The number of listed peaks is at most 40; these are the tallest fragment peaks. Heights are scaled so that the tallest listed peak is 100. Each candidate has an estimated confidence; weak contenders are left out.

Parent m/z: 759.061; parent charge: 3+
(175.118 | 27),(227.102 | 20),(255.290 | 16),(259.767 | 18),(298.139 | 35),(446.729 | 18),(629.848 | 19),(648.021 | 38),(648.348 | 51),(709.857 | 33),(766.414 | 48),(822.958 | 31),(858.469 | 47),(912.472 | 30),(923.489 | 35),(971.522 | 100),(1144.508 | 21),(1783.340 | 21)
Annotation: 175.12 is y1, 446.73 is y7++, 766.41 is y13++, 822.96 is y14++, 858.47 is y15++, 971.52 is y17++, 648.02 is y17+++, 227.10 is internal-PE, 298.14 is internal-PEA
Best hit: DAFPEAIIVKPSDIFGREDR
ID confidence: 90%
Formula: C102H159N27O32 | Matched intensity: 60% | Bond coverage: 6 of 19 | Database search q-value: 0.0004 | Measured neutral mass: 2274.161 Da

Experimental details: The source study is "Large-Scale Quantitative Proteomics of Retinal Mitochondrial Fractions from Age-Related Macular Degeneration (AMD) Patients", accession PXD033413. Sample organism: Homo sapiens. Experimental condition: material: retinal pigment epithelium, organelle-enriched fraction; clinical group: no AMD (Minnesota Grading System stage 1). Enzyme: trypsin. Recorded on Orbitrap Fusion Lumos.